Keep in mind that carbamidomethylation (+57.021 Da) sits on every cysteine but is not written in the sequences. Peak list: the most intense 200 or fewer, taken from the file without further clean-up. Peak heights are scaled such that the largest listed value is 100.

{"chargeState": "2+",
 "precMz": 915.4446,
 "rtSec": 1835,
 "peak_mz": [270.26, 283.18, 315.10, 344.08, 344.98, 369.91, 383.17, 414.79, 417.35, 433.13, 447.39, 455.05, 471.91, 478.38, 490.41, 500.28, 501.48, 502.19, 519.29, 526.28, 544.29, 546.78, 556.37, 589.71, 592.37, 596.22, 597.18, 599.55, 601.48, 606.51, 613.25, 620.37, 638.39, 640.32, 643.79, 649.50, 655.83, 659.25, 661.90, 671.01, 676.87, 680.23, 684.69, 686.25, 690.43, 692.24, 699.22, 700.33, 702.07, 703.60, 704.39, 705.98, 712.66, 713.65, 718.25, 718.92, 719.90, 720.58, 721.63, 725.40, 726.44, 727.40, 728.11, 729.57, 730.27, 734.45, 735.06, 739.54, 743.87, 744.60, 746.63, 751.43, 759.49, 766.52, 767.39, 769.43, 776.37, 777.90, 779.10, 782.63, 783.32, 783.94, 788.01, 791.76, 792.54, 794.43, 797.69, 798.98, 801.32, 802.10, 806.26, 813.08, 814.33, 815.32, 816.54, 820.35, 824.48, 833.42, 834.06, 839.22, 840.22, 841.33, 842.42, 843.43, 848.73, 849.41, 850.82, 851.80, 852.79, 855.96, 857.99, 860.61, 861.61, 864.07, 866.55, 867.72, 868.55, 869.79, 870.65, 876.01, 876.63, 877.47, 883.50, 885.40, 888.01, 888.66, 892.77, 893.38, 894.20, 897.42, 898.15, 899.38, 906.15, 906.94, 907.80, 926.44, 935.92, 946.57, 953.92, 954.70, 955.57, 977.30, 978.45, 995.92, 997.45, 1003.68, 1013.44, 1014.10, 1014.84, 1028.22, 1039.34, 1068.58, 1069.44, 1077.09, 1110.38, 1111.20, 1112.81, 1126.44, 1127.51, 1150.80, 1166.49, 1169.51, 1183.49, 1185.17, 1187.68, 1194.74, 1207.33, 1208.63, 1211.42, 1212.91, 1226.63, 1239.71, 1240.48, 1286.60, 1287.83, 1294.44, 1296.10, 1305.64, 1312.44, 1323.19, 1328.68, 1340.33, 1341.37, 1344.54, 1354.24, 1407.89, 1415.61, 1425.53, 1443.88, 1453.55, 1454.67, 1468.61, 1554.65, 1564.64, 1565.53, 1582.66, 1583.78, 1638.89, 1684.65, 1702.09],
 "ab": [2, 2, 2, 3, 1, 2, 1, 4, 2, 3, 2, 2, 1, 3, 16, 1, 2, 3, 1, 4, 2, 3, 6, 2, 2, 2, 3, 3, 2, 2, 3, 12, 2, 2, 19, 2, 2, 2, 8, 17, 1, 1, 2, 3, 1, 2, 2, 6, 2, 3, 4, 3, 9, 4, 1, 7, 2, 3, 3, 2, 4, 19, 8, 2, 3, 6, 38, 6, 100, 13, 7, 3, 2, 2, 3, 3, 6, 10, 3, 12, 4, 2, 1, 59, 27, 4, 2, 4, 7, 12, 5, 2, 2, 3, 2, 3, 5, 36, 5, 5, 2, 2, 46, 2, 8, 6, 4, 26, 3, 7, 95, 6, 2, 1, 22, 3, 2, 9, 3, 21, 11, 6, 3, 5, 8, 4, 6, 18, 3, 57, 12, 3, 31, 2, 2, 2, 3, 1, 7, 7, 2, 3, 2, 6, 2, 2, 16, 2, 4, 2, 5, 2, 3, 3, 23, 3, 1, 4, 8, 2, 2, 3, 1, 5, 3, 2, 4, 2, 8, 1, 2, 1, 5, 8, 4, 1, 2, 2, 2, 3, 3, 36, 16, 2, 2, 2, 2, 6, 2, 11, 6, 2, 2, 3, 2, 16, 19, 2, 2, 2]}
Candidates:
* DLDAECLHRTELETK (confident)
Monoisotopic mass: 1828.8625 Da
Bond coverage: 12 of 14
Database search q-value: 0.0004
From protein: Keratin, type II cytoskeletal 80 (KRT80, Q6KB66)
Observed mass: 1828.875 Da
Labelled peaks: 490.41 (y4), 876.63 (y7), 1013.44 (y8), 1126.44 (y9), 1286.60 (y10), 643.79 (y10++), 743.87 (y12++), 857.99 (y14++), 344.08 (b3), 1110.38 (b9), 1211.42 (b10), 1340.33 (b11), 671.01 (b11++), 1453.55 (b12), 727.40 (b12++), 1582.66 (b13), 791.76 (b13++), 842.42 (b14++), 735.06 (y12-H2O++), 1583.78 (y13-H2O), 686.25 (b6-H2O), 1564.64 (b13-H2O), 833.42 (b14-H2O++), 906.15 (p-H2O++), 877.47 (y7 13C), 1111.20 (b9 13C), 1341.37 (b11 13C), 1454.67 (b12 13C)

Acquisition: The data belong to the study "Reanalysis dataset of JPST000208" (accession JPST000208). Organism(s): Homo sapiens. Recorded for this sample: material: cultured cells; health: colorectal cancer; mixed cell lines: SW480 (non-metastatic) and SW620 (metastatic). Protease used: trypsin. Spectrometer: LTQ Orbitrap Velos. Fragment tolerance: 0.5 m/z.